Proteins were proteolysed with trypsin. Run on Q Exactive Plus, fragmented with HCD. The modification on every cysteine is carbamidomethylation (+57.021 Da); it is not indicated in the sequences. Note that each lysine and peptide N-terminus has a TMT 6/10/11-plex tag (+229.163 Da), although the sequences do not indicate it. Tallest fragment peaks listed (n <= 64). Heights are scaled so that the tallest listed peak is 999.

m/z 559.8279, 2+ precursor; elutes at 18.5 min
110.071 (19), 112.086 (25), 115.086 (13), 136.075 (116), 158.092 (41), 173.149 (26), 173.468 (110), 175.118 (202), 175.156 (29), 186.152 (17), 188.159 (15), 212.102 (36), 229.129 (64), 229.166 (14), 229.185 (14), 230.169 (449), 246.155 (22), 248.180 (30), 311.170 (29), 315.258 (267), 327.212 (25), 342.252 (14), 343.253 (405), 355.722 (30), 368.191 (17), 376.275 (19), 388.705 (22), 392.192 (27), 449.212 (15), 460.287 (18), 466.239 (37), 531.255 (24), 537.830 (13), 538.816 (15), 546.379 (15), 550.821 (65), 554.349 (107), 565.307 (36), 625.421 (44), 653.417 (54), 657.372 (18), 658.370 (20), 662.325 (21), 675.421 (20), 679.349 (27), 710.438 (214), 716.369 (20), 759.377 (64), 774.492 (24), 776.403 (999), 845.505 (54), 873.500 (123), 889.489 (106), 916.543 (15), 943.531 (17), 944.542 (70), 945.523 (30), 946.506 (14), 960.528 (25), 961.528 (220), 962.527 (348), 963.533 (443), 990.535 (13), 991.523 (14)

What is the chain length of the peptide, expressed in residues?
Length: 8 residues.

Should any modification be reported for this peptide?
Modifications to report: none.

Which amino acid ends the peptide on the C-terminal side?
Arginine, i.e. R.

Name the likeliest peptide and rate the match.
LPNVGYAR (99%)

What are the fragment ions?
175.118 y1 +R | 246.155 y2 +A | 466.239 y4 +GY | 565.307 y5 +V | 679.349 y6 +N | 776.403 y7 +P | 388.705 y7++ | 343.253 b1 +L | 554.349 b3 +PN | 653.417 b4 +V | 710.438 b5 +G | 873.500 b6 +Y | 944.542 b7 +A | 158.092 y1-NH3 | 229.129 y2-NH3 | 392.192 y3-NH3 | 449.212 y4-NH3 | 662.325 y6-NH3 | 759.377 y7-NH3 | 315.258 a1 | 625.421 a4 | 845.505 a6 | 916.543 a7 | 550.821 prec-H2O++ | 212.102 int. PN | 311.170 int. PNV | 368.191 int. PNVG | 531.255 int. PNVGY | 112.086 R-NH3 immonium | 136.075 Y immonium | 230.169 intact tag